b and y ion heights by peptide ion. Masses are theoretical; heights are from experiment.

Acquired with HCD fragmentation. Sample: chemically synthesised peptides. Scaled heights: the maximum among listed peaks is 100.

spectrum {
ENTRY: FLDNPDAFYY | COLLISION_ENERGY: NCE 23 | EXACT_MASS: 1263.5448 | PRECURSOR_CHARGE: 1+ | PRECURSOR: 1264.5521
mass/charge;Int. %;label
490.23;7;b4
587.28;3;b5
702.31;16;b6
773.35;47;b7
775.33;63;y6
889.37;11;y7
920.41;100;b8
1004.40;3;y8
1083.48;75;b9
}

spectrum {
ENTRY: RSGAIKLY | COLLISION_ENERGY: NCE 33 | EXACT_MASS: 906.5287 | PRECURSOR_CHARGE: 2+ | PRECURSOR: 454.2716
mass/charge;Int. %;label
182.08;35;y1
244.14;2;b2
295.17;20;y2
307.19;2;b6(2+)
363.73;62;b7(2+)
372.20;17;b4
423.26;4;y3
485.28;75;b5
613.38;100;b6
726.46;8;b7
}

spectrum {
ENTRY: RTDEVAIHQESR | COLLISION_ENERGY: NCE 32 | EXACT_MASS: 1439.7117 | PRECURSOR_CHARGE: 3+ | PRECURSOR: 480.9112
mass/charge;Int. %;label
175.12;11;y1
258.16;1;b2
262.15;35;y2
301.15;2;b5(2+)
328.66;86;y5(2+)
336.67;5;b6(2+)
373.18;18;b3
385.20;11;y6(2+)
391.19;22;y3
420.72;5;y7(2+)
461.74;14;b8(2+)
470.25;12;y8(2+)
502.23;50;b4
519.25;89;y4
525.77;10;b9(2+)
534.78;4;y9(2+)
590.29;6;b10(2+)
592.29;2;y10(2+)
601.29;38;b5
642.81;3;y11(2+)
656.31;87;y5
672.33;100;b6
769.40;18;y6
785.42;67;b7
840.43;11;y7
922.47;6;b8
939.50;2;y8
}

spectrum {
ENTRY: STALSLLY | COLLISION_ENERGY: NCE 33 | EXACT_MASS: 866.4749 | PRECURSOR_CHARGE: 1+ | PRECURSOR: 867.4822
mass/charge;Int. %;label
182.08;6;y1
189.09;12;b2
260.12;100;b3
295.17;53;y2
373.21;81;b4
460.24;81;b5
573.32;59;b6
686.41;9;b7
}

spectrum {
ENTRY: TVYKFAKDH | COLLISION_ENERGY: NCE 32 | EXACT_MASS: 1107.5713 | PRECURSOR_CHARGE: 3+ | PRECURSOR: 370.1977
mass/charge;Int. %;label
156.08;66;y1
201.12;12;b2
271.10;60;y2
309.16;2;y5(2+)
373.20;24;y6(2+)
399.20;30;y3
454.73;15;y7(2+)
470.24;40;y4
504.27;3;y8(2+)
617.30;100;y5
745.40;21;y6
908.46;4;y7
}

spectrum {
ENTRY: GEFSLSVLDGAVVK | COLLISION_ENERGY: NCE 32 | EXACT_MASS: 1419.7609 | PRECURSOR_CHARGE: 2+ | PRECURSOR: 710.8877
mass/charge;Int. %;label
147.11;9;y1
187.07;29;b2
246.18;12;y2
334.14;15;b3
345.25;11;y3
416.29;4;y4
421.17;12;b4
473.31;29;y5
534.26;3;b5
588.34;26;y6
621.29;2;b6
701.42;50;y7
800.49;34;y8
887.52;100;y9
1000.60;29;y10
1087.64;30;y11
1234.70;7;y12
}

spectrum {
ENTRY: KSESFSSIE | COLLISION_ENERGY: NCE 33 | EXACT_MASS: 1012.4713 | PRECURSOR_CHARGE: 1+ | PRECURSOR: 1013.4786
mass/charge;Int. %;label
216.13;24;b2
261.14;29;y2
345.18;54;b3
432.21;46;b4
579.28;96;b5
666.31;76;b6
753.34;86;b7
866.43;100;b8
}

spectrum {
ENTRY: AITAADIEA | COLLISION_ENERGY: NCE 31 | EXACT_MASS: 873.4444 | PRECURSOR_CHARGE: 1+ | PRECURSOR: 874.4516
mass/charge;Int. %;label
185.13;26;b2
219.10;7;y2
286.18;49;b3
332.18;5;y3
357.21;36;b4
428.25;27;b5
518.25;1;y5
543.28;100;b6
656.36;14;b7
690.33;2;y7
785.40;2;b8
}

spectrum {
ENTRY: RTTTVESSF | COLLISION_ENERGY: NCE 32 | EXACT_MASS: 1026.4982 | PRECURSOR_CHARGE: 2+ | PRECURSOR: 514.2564
mass/charge;Int. %;label
166.09;94;y1
253.12;57;y2
258.16;1;b2
340.15;6;y3
344.68;4;b6(2+)
359.20;3;b3
388.20;1;b7(2+)
460.25;24;b4
469.19;1;y4
559.32;64;b5
688.36;100;b6
775.39;58;b7
862.43;49;b8
}

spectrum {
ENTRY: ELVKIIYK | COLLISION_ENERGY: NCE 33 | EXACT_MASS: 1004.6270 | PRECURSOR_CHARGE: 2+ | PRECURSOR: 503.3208
mass/charge;Int. %;label
147.11;91;y1
243.13;57;b2
310.18;100;y2
332.72;10;y5(2+)
342.20;9;b3
382.26;19;y6(2+)
423.26;41;y3
438.80;17;y7(2+)
470.30;7;b4
536.34;57;y4
583.38;31;b5
664.44;90;y5
696.47;21;b6
763.51;88;y6
859.53;4;b7
876.59;7;y7
}

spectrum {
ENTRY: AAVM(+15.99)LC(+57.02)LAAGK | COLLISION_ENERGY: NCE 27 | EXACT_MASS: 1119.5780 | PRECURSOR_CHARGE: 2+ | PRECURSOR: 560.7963
mass/charge;Int. %;label
143.08;19;b2
147.11;5;y1
204.13;27;y2
242.15;28;b3
275.17;23;y3
346.21;18;y4
389.19;22;b4
440.22;36;y8(2+)
459.29;14;y5
489.76;100;y9(2+)
502.27;7;b5
525.28;10;y10(2+)
619.32;49;y6
662.30;5;b6
732.41;87;y7
775.38;6;b7
846.42;6;b8
879.44;89;y8
917.46;4;b9
978.51;22;y9
1049.55;4;y10
}

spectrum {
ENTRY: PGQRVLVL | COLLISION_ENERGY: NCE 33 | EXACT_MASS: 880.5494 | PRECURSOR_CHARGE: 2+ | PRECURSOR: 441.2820
mass/charge;Int. %;label
132.10;35;y1
155.08;8;b2
220.12;10;b4(2+)
231.17;13;y2
269.66;43;b5(2+)
283.14;2;b3
326.20;79;b6(2+)
375.73;8;b7(2+)
439.24;18;b4
538.31;35;b5
599.42;5;y5
651.39;100;b6
727.48;14;y6
750.46;31;b7
784.50;71;y7
}

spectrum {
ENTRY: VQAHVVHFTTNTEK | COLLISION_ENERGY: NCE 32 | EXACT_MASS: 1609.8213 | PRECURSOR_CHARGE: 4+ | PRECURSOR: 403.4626
mass/charge;Int. %;label
147.11;100;y1
189.11;5;y3(2+)
218.62;7;b4(2+)
228.13;39;b2
257.81;3;b7(3+)
268.15;1;b5(2+)
276.16;34;y2
299.17;8;b3
340.52;3;b9(3+)
377.20;56;y3
386.22;61;b7(2+)
392.54;1;y10(3+)
420.71;4;y7(2+)
436.23;31;b4
438.23;39;y11(3+)
459.75;15;b8(2+)
461.91;11;y12(3+)
489.24;53;y8(2+)
491.25;47;y4
504.59;1;y13(3+)
510.27;18;b9(2+)
535.30;38;b5
538.77;18;y9(2+)
588.31;19;y10(2+)
592.29;80;y5
617.82;3;b11(2+)
634.37;27;b6
656.84;15;y11(2+)
692.35;5;y12(2+)
693.34;81;y6
771.43;15;b7
840.41;49;y7
918.49;2;b8
977.47;11;y8
1076.54;5;y9
1175.61;2;y10
}